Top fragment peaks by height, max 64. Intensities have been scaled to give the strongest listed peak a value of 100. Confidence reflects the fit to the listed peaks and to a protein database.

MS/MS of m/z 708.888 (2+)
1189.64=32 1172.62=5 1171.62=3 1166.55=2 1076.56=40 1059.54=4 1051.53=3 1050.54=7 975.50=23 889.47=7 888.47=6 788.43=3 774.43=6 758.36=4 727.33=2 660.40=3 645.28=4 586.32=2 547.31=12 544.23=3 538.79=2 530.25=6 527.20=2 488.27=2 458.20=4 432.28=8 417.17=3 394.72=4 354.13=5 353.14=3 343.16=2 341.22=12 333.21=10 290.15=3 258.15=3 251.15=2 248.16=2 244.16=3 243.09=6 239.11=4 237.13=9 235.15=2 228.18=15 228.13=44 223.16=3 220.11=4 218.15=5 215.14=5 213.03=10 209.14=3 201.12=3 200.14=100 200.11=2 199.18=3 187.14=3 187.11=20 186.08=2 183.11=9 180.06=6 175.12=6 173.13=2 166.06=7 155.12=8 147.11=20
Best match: NILTSNNIDVK[+58.0055]K
Estimated probability: 75%
Alternative assignments: nothing close
Observed mass: 1415.761 Da
Peaks accounted for: 147.11 y1; 333.21 y2; 432.28 y3; 547.31 y4; 660.40 y5; 774.43 y6; 888.47 y7; 975.50 y8; 1076.56 y9; 538.79 y9++; 1189.64 y10; 228.13 b2; 341.22 b3; 1171.62 y10-H2O; 1172.62 y10-NH3; 586.32 y10-H2O++; 200.14 a2; 187.14 LT-CO internal; 215.14 LT internal; 343.16 NID internal; 417.17 TSNN internal

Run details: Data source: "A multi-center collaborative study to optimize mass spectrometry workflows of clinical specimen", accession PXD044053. The sample was obtained from Homo sapiens. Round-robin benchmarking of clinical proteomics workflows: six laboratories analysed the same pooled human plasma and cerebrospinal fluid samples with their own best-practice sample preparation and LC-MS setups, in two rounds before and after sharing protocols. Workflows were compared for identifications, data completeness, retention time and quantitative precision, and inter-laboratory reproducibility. The digest was prepared with trypsin. Fragmentation was done with HCD.